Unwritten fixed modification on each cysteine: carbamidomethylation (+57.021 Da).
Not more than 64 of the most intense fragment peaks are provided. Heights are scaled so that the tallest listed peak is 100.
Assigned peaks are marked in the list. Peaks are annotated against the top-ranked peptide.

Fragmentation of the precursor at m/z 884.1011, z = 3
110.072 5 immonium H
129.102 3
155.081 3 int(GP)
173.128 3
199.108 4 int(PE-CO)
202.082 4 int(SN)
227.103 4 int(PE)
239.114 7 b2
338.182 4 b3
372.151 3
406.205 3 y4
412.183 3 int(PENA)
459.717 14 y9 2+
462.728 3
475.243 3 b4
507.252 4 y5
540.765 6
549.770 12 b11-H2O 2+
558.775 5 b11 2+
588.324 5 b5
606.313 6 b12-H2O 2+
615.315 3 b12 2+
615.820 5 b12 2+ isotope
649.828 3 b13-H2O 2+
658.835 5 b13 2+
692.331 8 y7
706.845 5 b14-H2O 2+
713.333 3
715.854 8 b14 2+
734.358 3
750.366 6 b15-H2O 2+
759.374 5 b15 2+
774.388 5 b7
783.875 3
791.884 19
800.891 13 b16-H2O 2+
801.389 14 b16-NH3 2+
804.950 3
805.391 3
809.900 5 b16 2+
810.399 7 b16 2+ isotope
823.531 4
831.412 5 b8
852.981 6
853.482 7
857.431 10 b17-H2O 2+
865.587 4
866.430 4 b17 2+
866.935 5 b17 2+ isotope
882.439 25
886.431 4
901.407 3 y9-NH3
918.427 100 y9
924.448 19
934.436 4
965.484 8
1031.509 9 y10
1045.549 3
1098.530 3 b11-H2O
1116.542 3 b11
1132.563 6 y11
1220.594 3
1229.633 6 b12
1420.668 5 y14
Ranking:
1) THVHIGEGPSTISNSTIPENATSSGR at M+1 (0.90)
PTMs: none
Intensity explained: 71%
Cleavages seen: 16 of 25
From protein: TBC1 domain family member 4 (TBC1D4, O60343)
Residues whose order the peaks leave open: T1-H2, G6-E7, P9-T11, P18-E19, N20-A21, S23-R26

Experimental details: The sample was obtained from Homo sapiens. Proteins were subjected to digestion with trypsin. Note that fragmentation was by HCD.